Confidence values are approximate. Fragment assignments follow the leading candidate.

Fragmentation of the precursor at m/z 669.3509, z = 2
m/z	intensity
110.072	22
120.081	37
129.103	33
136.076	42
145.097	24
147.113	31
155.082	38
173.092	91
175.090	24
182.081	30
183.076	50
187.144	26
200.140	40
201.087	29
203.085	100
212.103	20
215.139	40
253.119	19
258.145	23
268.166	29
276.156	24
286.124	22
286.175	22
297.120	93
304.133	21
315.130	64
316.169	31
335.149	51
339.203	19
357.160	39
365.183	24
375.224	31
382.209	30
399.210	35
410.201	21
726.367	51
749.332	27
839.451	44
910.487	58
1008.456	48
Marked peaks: y1 = 147.113, y2 = 276.156, y3 = 375.224, y6 = 726.367, y7 = 839.451, y8 = 910.487, b2 = 201.087, b3 = 315.130, y1-H2O = 129.103, y2-H2O = 258.145, b2-H2O = 183.076, b3-H2O = 297.120, b4-H2O = 410.201, a2 = 173.092, Y immonium = 136.076
ID: EANIAISTYVEK 90% or EANIALSTYVEK 10%
Leucine and isoleucine cannot be told apart here.
Modifications: none
Mass error: -0.1 ppm
Intensity explained: 46%
Backbone bonds with an ion: 8 of 11
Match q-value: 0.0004
Order taken from the database: E1-A2, S7-Y9

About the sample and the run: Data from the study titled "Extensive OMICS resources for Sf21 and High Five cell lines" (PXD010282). The study's record names Spodoptera frugiperda and Trichoplusia ni. Experimental condition: strain: Sf21; material: cells; extract: tryptic peptides, high pH reversed-phase prefractionated; method: MaxQuant Andromeda peak list, HCD FTMS. Enzyme used for proteolysis: trypsin. The software merged each recognised isotope cluster into one peak at charge 1.